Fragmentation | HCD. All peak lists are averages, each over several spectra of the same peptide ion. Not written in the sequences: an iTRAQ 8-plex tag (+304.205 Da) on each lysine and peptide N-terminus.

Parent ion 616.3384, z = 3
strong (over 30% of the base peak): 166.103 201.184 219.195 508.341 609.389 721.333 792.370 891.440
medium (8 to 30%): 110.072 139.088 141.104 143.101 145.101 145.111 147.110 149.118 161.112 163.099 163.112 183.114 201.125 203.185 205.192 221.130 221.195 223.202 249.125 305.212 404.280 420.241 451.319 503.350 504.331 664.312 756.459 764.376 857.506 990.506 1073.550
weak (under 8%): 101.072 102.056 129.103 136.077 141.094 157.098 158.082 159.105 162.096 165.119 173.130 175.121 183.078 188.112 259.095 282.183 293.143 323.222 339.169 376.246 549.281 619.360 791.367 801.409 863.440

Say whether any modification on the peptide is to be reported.
No, nothing to report.

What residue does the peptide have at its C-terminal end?
Lysine (K)

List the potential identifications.
DEDGAVVTFTGK, very high

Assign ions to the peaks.
  451.319 y1
  508.341 y2
  609.389 y3
  756.459 y4
  857.506 y5
  420.241 b1
  549.281 b2
  664.312 b3
  721.333 b4
  792.370 b5
  891.440 b6
  990.506 b7
  1073.550 b8-18
  764.376 a5
  863.440 a6
  102.056 imm. E
  305.212 tag ion